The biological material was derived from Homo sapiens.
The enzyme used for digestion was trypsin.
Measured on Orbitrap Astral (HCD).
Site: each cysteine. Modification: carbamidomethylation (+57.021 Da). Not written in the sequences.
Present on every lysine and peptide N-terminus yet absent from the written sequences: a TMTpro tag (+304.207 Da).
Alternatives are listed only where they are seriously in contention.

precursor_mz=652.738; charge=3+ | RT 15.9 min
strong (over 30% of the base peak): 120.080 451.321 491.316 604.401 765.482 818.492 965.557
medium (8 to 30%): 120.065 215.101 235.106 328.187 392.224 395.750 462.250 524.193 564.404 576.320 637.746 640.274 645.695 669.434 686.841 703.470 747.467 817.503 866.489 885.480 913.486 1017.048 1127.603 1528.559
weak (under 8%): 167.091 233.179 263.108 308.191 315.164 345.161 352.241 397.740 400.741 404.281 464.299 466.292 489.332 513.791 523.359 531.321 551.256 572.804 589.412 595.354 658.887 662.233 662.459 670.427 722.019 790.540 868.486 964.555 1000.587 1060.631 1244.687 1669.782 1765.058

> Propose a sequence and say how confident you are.
  SVLVDFLIGSGLK [confident, 99%]

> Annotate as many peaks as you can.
[(120.080, "F immonium"), (215.101, "int(VD)"), (315.164, "int(IGSG)"), (328.187, "int(LVD)"), (451.321, "y1"), (491.316, "b2"), (564.404, "y2"), (604.401, "b3"), (703.470, "b4"), (747.467, "y5-H2O"), (765.482, "y5"), (818.492, "b5"), (965.557, "b6"), (1060.631, "b7-H2O")]